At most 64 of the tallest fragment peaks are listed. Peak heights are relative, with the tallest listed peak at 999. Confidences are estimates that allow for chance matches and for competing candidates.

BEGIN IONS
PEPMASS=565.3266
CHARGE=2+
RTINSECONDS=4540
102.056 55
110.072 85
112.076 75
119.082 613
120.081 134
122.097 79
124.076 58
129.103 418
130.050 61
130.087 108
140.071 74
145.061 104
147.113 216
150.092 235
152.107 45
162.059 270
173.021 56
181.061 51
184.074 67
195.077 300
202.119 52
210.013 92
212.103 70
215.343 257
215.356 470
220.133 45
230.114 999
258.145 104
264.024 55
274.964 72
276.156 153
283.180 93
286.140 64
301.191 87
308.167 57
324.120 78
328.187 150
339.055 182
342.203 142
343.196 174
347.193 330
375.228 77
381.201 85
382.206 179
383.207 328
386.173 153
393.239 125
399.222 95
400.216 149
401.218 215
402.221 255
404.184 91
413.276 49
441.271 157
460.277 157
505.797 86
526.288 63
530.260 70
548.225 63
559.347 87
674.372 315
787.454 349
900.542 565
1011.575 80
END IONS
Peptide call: TQIIVTTPEK - confident
Theoretical neutral mass: 1128.6390 Da; Mass error: -0.3 ppm; Explained intensity: 36%; Bonds covered: 5 of 9; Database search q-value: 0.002; Specificity: one end was not made by the enzyme; Stretches of unproven order: T1-Q2, V5-P8
Fragment annotation: 102.056 = immonium E, 129.103 = y(1)-H2O, 130.087 = y(1)-NH3, 147.113 = y(1), 202.119 = a(2), 212.103 = b(2)-H2O, 230.114 = b(2), 258.145 = y(2)-H2O, 276.156 = y(2), 343.196 = b(3), 399.222 = VTTP internal, 505.797 = y(9)-H2O^2+, 674.372 = y(6), 787.454 = y(7), 900.542 = y(8), 1011.575 = y(9)-NH3

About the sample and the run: This sample is of Arabidopsis thaliana origin. Recorded for this sample: strain: Col-0; material: leaf (rosette); genotype: wild type; time: 6 weeks; extract: TCA/acetone extract, SCX peptide enrichment. Digest: trypsin. MS instrument: Q Exactive HF-X.